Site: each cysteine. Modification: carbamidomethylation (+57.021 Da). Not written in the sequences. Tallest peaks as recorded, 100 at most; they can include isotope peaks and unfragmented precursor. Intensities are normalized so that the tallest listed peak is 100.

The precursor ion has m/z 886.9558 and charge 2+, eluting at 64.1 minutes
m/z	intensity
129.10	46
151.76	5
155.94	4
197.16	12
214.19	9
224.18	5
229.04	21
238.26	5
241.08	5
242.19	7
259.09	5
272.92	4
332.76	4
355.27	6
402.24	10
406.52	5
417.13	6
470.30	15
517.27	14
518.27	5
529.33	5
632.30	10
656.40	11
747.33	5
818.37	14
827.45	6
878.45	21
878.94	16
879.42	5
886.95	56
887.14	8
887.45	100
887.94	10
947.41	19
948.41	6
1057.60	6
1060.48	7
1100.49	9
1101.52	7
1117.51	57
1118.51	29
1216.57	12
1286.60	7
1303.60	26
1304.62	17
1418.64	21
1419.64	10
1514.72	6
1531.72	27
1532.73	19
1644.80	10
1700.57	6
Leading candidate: KILDSVGIEADDDRLN - very high, 99%
Modified residues: none
Elemental formula: C74H125N21O29
Calculated monoisotopic mass: 1771.8952 Da
Intensity explained: 74%
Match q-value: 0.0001
Protein's organism: Homo sapiens
Order not shown by the fragments: R14-N16
Fragment annotation:
- 887.45: p++ isotope
- 1117.51: y10
- 886.95: p++
- 1118.51: y10 isotope
- 1531.72: y14
- 1303.60: y12
- 878.45: p-NH3++
- 1418.64: y13
- 947.41: y8
- 1532.73: y14 isotope
- 878.94: p-NH3++ isotope
- 470.30: b4
- 517.27: y4
- 818.37: y7
- 1216.57: y11
- 656.40: b6
- 1644.80: y15
- 402.24: y3
- 632.30: y5
- 1419.64: y13 isotope
- 1100.49: y10-NH3
- 214.19: a2
- 242.19: b2
- 1060.48: y9
- 355.27: b3
- 948.41: y8 isotope
- 417.13: int(ADDD)
- 747.33: y6
- 224.18: b2-H2O
- 518.27: y4 isotope

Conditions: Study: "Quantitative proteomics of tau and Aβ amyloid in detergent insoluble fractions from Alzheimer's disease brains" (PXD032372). The sample under study is from Homo sapiens. Digested with Lys-N. Fragmentation was carried out by HCD, with Orbitrap Eclipse as the instrument.